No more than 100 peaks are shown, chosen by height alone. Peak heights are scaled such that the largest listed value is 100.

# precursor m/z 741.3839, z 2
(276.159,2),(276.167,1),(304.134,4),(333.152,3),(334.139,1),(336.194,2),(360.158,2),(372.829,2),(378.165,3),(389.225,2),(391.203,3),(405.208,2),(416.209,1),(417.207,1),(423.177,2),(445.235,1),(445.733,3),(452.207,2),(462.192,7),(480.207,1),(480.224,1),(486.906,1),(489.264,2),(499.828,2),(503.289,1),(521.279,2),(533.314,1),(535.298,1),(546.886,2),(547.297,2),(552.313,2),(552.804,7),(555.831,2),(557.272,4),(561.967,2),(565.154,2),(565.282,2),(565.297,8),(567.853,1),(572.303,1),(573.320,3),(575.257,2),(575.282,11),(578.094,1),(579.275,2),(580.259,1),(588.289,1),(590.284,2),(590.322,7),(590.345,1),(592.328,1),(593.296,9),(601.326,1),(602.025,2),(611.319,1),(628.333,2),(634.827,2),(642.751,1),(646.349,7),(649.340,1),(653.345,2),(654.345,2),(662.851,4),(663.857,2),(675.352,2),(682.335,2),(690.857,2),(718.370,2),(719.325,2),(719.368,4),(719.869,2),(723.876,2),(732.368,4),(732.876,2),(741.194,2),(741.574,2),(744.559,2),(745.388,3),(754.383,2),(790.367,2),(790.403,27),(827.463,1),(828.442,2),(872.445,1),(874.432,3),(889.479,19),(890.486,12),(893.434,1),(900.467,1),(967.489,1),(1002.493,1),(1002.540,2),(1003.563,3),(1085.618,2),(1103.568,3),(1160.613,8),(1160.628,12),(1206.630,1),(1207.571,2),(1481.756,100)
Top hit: TGYGTLVAEGKETR
Probability correct: 99%
Molecular formula: C63H104N18O23
Precursor mass error: +0.7 ppm
Intensity explained: 63%
Protein match: Succinyl-CoA:3-ketoacid-coenzyme A transferase subunit A (CCNA_00206, A0A0H3C5D7)
Protein positions: 123-136
Organism: Caulobacter vibrioides
Neutral mass: 1480.753 Da
Residues whose order the peaks leave open: G2-Y3, T13-R14
Fragment matches:
m/z 276.167: y2
m/z 405.208: y3
m/z 533.314: y4
m/z 590.322: y5
m/z 719.368: y6
m/z 790.403: y7
m/z 889.479: y8
m/z 445.235: y8²⁺
m/z 1002.540: y9
m/z 552.313: y10²⁺
m/z 1160.628: y11
m/z 690.857: y13²⁺
m/z 480.207: b5
m/z 593.296: b6
m/z 872.445: y8-NH3
m/z 572.303: y11-NH3²⁺
m/z 653.345: y12-H2O²⁺
m/z 682.335: y13-NH3²⁺
m/z 304.134: b3-H2O
m/z 462.192: b5-H2O
m/z 575.282: b6-H2O
m/z 745.388: b8-H2O
m/z 874.432: b9-H2O
m/z 565.297: a6
m/z 732.368: p-H2O²⁺
m/z 1481.756: p
m/z 890.486: y8 M+1

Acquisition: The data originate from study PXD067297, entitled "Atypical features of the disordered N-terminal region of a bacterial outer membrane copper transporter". The origin of the sample is Caulobacter vibrioides NA1000. Conditions of this sample: strain: NA1000; medium: PYE. Proteins were subjected to digestion with trypsin. Acquisition was done on timsTOF Pro.